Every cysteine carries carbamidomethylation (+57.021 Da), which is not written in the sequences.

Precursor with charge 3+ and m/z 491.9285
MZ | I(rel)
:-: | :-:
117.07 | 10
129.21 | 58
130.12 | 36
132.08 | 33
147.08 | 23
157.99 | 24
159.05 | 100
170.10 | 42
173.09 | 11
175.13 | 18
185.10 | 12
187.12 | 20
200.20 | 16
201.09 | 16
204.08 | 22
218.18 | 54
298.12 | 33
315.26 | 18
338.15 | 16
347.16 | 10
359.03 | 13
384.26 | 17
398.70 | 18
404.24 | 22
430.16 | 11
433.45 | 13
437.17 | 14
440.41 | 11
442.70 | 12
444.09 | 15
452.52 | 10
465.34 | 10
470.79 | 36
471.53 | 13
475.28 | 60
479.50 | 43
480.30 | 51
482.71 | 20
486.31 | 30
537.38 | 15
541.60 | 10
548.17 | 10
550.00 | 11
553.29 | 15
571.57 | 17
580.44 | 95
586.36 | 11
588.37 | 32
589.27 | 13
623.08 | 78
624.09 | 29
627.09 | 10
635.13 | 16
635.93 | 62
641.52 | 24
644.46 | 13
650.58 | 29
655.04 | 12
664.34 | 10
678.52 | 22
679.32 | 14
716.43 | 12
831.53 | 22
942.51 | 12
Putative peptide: WQAEKDKIAGEAK
Assignment confidence: secure
Modified residues: none | Calculated monoisotopic mass: 1472.7623 Da | Precursor error: +0.9 ppm | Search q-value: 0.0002 | Source protein: Chaperone protein ClpB (clpB, A0A147J981) | Precursor neutral mass: 1472.764 Da | Residues the ladder does not order: A3-E4
Ions assigned:
- 129.21: y1-H2O
- 147.08: y1
- 159.05: Imm-W
- 200.20: y2-H2O
- 218.18: y2
- 298.12: b2-NH3
- 315.26: b2
- 347.16: y3
- 359.03: y7(2+)
- 404.24: y4
- 444.09: b7(2+)
- 475.28: y5
- 480.30: y9(2+)
- 580.44: y11(2+)
- 588.37: y6
- 589.27: y6 13C
- 644.46: y12(2+)
- 664.34: b12(2+)
- 716.43: y7
- 831.53: y8
- 942.51: y9-NH3

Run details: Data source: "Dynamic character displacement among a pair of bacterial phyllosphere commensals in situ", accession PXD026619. The study covers Rhizobium sp. Leaf68 and Sphingomonas sp. Leaf257. Protease used: trypsin. Instrument and fragmentation method: Orbitrap Fusion, HCD. Fragment tolerance: 0.5 m/z.